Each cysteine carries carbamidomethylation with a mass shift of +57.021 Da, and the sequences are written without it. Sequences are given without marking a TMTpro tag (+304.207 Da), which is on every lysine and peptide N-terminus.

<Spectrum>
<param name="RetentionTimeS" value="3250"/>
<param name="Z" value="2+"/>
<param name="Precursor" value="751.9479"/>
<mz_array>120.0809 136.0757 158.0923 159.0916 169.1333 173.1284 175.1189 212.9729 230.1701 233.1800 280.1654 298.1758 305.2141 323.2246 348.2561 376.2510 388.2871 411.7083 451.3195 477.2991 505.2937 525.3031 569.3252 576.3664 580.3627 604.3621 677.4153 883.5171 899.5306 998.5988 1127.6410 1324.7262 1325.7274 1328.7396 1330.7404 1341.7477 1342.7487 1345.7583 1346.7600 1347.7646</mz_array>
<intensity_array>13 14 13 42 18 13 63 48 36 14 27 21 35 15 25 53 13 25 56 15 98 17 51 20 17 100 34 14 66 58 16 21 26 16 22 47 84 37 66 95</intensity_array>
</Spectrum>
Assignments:
- y1, 175.1189
- y8, 899.5306
- y9, 998.5988
- y10, 1127.6410
- b1, 376.2510
- b2, 505.2937
- b3, 604.3621
- y1-NH3, 158.0923
- b6-H2O, 883.5171
- a1, 348.2561
- a2, 477.2991
- a3, 576.3664
- int PLS-H2O, 280.1654
- int PLS, 298.1758
- int PLSVQ, 525.3031
- tag ion, 305.2141
Candidate peptides:
1. AEVPLSVQSLR: very likely, 90%
PTMs: only the fixed ones | Chemical formula: C60[13C]7H116N16[15N]2O20 | Error: +1.6 ppm | Share of listed intensity explained: 44% | Cleavages seen: 4 of 10 | Protein match: BBSome complex member BBS1 (Bbs1, A6HZ05) | Position in protein: 164-174 | Measured neutral mass: 1501.881 Da

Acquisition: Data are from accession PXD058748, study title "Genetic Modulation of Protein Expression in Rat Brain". Organism of origin: Rattus norvegicus. Experimental condition: material: whole brain. The peptides result from digestion with trypsin. Fragmentation by HCD; spectra measured on Orbitrap Fusion.